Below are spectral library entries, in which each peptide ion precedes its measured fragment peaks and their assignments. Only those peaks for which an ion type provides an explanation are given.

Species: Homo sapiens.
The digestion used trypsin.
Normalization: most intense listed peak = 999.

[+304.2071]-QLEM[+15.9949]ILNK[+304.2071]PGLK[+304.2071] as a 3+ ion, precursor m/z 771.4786
305.214	440 intact tag
405.279	102 a1
433.273	524 b1
434.299	37 y1-NH3
451.320	446 y1
518.361	72 a2
546.358	226 b2
564.403	74 y2
621.426	120 y3
632.911	33 y6²⁺
647.403	59 a3
675.402	248 b3
718.479	999 y4
758.438	171 b4-CH4SO
822.426	86 b4
935.516	32 b5
1098.646	60 b7-CH4SO
Certainty: 99%

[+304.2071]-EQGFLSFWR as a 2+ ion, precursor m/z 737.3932
112.087	51 imm(R-NH3)
120.081	394 imm(F)
158.092	215 y1-NH3
175.119	999 y1
305.214	320 intact tag
333.155	117 internal QGF
344.172	132 y2-NH3
361.198	51 y2
434.257	121 b1
595.300	48 y4
619.336	137 b3
766.406	158 b4
879.490	90 b5
912.473	100 y7
948.508	40 b6-H2O
966.520	82 b6
1040.534	201 y8
Certainty: 99%

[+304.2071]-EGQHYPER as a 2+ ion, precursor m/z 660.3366
110.072	762 imm(H)
112.087	123 imm(R-NH3)
136.075	132 imm(Y)
158.092	89 y1-NH3
175.119	999 y1
199.108	114 internal PE-CO
227.103	247 internal PE
273.135	147 internal HY-CO
287.135	62 y2-NH3
301.129	191 internal HY
305.214	74 intact tag
323.146	176 internal GQH
384.188	540 y3-NH3
401.214	622 y3
406.262	87 a1
434.257	247 b1
486.209	152 internal GQHY
491.279	81 b2
547.252	150 y4-NH3
564.277	325 y4
573.284	59 b7²⁺
591.342	121 a3
619.337	747 b3
684.311	59 y5-NH3
701.337	183 y5
728.401	289 a4
756.396	747 b4
886.417	727 y7
891.464	186 a5
919.461	167 b5
Certainty: 99%

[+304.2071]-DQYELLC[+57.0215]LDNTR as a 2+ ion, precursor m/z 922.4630
102.055	29 imm(E)
112.087	53 imm(R-NH3)
136.076	51 imm(Y)
158.092	83 y1-NH3
175.119	316 y1
216.098	47 internal NT
246.127	52 internal LC[+57.0215]-CO
259.140	70 y2-NH3
274.122	76 internal LC[+57.0215]
276.167	99 y2
292.129	29 internal QY
305.215	77 intact tag
372.200	25 y3-H2O
373.183	171 y3-NH3
387.206	39 internal LLC[+57.0215]
389.149	59 internal C[+57.0215]LD
390.210	999 y3
406.198	24 internal YEL
420.241	424 b1
421.172	40 internal QYE
488.210	50 y4-NH3
505.236	76 y4
520.305	44 a2
548.300	180 b2
618.322	74 y5
683.369	67 a3
711.363	116 b3
761.325	31 y6-NH3
778.352	99 y6
812.409	62 a4
840.406	358 b4
891.435	111 y7
925.495	40 a5
953.491	208 b5
1004.520	178 y8
1066.573	105 b6
1133.562	72 y9
1226.608	34 b7
1296.624	86 y10
1406.674	65 y11-H2O
1424.683	293 y11
1454.719	26 b9
Certainty: 99%

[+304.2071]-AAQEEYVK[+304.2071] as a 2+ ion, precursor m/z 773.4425
101.071	39 imm(Q)
102.055	35 imm(E)
136.076	99 imm(Y)
200.103	65 internal AQ
258.109	41 internal QE
293.113	26 internal EY
305.215	453 intact tag
329.145	30 internal AQE
348.257	355 a1
376.252	963 b1
387.151	54 internal QEE
419.294	74 a2
422.156	30 internal EEY
447.289	520 b2
451.320	999 y1
458.188	46 internal AQEE
547.353	99 a3
550.388	384 y2
575.347	399 b3
676.394	93 a4
704.390	390 b4
713.451	323 y3
805.438	129 a5
816.411	37 b5-NH3
824.476	26 y4-H2O
833.433	729 b5
842.494	170 y4
953.529	30 y5-H2O
968.501	183 a6
971.538	112 y5
996.495	546 b6
1067.570	59 a7
1082.573	40 y6-NH3
1095.564	268 b7
1099.595	60 y6
1170.633	118 y7
Certainty: 99%